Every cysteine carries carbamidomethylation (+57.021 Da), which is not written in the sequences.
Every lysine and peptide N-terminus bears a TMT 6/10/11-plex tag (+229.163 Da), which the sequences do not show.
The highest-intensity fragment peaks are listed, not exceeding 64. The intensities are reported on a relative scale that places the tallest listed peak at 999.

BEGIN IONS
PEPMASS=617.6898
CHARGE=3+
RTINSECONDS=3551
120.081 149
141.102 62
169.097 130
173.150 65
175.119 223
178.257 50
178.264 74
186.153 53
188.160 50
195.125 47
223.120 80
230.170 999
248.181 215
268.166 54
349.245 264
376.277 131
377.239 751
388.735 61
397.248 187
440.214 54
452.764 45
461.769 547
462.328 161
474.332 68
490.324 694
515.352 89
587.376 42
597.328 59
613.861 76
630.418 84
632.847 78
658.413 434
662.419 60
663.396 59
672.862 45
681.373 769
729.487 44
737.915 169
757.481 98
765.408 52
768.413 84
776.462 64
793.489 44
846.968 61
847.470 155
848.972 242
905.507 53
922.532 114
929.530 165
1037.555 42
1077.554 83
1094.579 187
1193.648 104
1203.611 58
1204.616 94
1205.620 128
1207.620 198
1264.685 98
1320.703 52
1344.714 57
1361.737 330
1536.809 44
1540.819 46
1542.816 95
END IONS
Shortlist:
  FLPAVGDENFKR, probability 0.99
Formula: C80[13C]8H137N19[15N]2O22
Explained intensity: 77%
Backbone bonds with an ion: 9 of 11
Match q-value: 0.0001
Protein: Nucleolar protein 1 (Nop2, G3GUM9)
Location: 32-43
Species: Cricetulus griseus
Measured neutral mass: 1850.048 Da
Order not fixed by the main ion series: N9-K11
Marked peaks:
m/z 175.12: y1
m/z 793.49: y4
m/z 397.25: y4^2+
m/z 922.53: y5
m/z 461.77: y5^2+
m/z 1037.56: y6
m/z 1094.58: y7
m/z 1193.65: y8
m/z 597.33: y8^2+
m/z 1264.69: y9
m/z 632.85: y9^2+
m/z 1361.74: y10
m/z 681.37: y10^2+
m/z 737.92: y11^2+
m/z 377.24: b1
m/z 490.32: b2
m/z 587.38: b3
m/z 658.41: b4
m/z 757.48: b5
m/z 929.53: b7
m/z 515.35: y2-NH3
m/z 662.42: y3-NH3
m/z 776.46: y4-NH3
m/z 388.74: y4-NH3^2+
m/z 905.51: y5-NH3
m/z 452.76: y5-H2O^2+
m/z 1077.55: y7-NH3
m/z 1344.71: y10-NH3
m/z 672.86: y10-NH3^2+
m/z 349.25: a1
m/z 462.33: a2
m/z 630.42: a4
m/z 729.49: a5
m/z 141.10: PA-CO internal
m/z 169.10: PA internal
m/z 268.17: PAV internal
m/z 440.21: PAVGD internal
m/z 120.08: immonium F
m/z 230.17: tag ion

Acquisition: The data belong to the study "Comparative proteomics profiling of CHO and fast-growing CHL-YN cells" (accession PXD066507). The material is from Cricetulus griseus. Recorded for this sample: tmt channels: CHO-K1-IgG cells, CHL-YN-IgG cells, lung tissue (triplicates); fraction: 24. Proteolysis: trypsin. The measurements used Orbitrap Fusion Lumos as the mass spectrometer and HCD for fragmentation.